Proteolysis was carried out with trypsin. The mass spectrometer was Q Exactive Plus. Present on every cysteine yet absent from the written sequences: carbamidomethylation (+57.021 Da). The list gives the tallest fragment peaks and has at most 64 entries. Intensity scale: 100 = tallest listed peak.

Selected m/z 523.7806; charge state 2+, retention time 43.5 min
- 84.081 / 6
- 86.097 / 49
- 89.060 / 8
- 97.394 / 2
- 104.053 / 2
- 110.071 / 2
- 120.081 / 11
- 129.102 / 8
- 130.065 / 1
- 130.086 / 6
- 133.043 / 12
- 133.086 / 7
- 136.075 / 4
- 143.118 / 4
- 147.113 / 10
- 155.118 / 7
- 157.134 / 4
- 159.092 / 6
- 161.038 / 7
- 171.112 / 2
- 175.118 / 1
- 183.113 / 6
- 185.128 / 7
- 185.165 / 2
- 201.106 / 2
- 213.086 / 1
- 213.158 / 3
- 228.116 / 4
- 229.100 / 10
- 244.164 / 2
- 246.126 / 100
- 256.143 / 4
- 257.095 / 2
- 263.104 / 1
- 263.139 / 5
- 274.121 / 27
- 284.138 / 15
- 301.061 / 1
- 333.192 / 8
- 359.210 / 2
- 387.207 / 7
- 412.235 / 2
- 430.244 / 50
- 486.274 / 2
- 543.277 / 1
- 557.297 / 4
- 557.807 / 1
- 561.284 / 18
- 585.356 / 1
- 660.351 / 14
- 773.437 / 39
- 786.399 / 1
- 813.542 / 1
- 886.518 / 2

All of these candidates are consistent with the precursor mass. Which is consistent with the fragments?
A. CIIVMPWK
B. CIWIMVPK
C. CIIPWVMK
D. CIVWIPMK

CIIVMPWK, labeled A.

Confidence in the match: confident
Fragment matches: 246.126 = a2 | 430.244 = y3 | 86.097 = imm L/I | 773.437 = y6 | 274.121 = b2 | 561.284 = y4 | 284.138 = int. PW | 660.351 = y5 | 133.043 = a1 | 147.113 = y1 | 229.100 = int. MP | 129.102 = y1-H2O | 333.192 = y2 | 387.207 = b3 | 84.081 = imm K-NH3 | 130.086 = y1-NH3 | 159.092 = imm W | 256.143 = int. PW-CO | 213.158 = int. IV | 886.518 = y7 | 104.053 = imm M | 412.235 = y3-H2O | 185.165 = int. IV-CO | 359.210 = a3 | 201.106 = int. MP-CO | 486.274 = b4 | 543.277 = y4-H2O